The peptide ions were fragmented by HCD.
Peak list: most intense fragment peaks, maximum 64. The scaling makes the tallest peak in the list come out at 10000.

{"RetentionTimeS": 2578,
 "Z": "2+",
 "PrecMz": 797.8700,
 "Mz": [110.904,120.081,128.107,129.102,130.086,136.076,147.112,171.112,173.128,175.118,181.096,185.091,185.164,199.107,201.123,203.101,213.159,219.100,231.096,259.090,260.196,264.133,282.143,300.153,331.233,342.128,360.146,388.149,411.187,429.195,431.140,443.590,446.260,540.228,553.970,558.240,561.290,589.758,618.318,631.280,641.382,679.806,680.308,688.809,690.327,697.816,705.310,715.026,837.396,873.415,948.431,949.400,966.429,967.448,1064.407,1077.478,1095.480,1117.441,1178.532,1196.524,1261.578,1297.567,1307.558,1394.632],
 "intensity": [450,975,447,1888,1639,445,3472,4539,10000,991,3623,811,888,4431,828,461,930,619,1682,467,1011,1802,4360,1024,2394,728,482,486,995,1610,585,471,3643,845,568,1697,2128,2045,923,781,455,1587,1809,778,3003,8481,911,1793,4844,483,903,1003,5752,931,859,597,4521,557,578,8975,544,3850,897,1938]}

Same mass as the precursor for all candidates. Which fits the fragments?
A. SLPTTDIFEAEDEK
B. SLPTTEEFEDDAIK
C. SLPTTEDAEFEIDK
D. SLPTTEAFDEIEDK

Option B. Counting the matched b and y ions gives 7 for A, 14 for B, 8 for C and 8 for D.

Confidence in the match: very likely
Labelled peaks: imm(F) at 120.08 | y1-H2O at 129.10 | y1-NH3 at 130.09 | y1 at 147.11 | int PT-CO at 171.11 | a2 at 173.13 | int PT-H2O at 181.10 | int TT-H2O at 185.09 | int PT at 199.11 | b2 at 201.12 | int TT at 203.10 | int TE at 231.10 | int EE at 259.09 | y2 at 260.20 | int PTT-H2O at 282.14 | int PTT at 300.15 | y3 at 331.23 | int PTTE at 429.20 | int EDDA at 431.14 | y4 at 446.26 | int PTTEE at 558.24 | y5 at 561.29 | y10-H2O 2+ at 589.76 | y12-H2O 2+ at 688.81 | y6 at 690.33 | y12 2+ at 697.82 | int PTTEEF at 705.31 | y7 at 837.40 | y8-H2O at 948.43 | y8 at 966.43 | y9-H2O at 1077.48 | y9 at 1095.48 | y10 at 1196.52 | y11 at 1297.57 | y12 at 1394.63